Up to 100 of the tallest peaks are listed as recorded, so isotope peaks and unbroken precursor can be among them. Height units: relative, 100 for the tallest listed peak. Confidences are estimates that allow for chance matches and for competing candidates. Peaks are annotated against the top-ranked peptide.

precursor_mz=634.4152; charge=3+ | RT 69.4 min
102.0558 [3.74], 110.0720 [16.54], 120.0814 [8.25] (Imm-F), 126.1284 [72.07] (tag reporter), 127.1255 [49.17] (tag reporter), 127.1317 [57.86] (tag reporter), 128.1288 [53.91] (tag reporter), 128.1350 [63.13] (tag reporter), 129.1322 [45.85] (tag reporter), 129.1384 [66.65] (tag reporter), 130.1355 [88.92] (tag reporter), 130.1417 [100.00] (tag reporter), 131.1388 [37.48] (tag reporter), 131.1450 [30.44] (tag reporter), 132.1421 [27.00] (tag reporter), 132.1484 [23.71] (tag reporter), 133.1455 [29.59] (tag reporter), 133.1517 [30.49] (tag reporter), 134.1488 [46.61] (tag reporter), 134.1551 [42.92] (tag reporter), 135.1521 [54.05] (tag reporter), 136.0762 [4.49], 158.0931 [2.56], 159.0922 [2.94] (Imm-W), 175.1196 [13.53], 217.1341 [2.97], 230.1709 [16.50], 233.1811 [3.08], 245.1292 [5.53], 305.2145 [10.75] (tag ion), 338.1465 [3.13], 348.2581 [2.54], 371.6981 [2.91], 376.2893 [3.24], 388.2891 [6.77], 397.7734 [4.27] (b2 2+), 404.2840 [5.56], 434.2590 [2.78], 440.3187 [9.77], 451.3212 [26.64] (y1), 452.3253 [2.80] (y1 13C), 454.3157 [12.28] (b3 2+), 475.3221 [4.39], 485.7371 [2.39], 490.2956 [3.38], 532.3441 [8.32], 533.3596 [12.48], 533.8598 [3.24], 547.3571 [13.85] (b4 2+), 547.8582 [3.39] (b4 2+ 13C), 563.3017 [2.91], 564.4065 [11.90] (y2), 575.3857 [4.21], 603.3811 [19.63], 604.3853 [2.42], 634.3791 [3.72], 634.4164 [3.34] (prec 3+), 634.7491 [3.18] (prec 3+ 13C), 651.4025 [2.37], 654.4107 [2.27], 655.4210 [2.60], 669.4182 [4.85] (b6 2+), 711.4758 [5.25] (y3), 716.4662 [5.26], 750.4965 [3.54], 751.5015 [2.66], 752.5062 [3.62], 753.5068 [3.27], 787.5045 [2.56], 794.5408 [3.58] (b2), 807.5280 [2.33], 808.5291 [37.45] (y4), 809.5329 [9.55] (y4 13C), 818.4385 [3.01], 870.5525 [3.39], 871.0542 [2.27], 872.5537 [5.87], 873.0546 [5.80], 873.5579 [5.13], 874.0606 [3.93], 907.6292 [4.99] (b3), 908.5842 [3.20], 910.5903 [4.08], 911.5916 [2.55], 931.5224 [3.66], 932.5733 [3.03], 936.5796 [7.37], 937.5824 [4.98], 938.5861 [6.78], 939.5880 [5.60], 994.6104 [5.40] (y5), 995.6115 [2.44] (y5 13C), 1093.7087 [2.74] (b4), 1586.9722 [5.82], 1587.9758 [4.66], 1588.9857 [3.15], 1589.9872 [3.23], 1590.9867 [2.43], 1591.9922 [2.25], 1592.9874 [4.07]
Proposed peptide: [TMTpro]-GK[TMTpro]LWPFIK[TMTpro]
Confidence: 99%
Chemical formula: C75[13C]21H152N14[15N]6O18
Calculated monoisotopic mass: 1900.2120 Da
Precursor mass error: +6.2 ppm
Intensity explained: 79%
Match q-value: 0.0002
Source protein: Formin-binding protein 1 (Fnbp1, Q80TY0)
Precursor neutral mass: 1900.224 Da

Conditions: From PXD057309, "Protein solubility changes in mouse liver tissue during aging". Sample origin: Mus musculus. Conditions of this sample: run type: fraction series; material: liver; fraction: 40. Proteins were digested with trypsin. Setup: Orbitrap Exploris 480, HCD.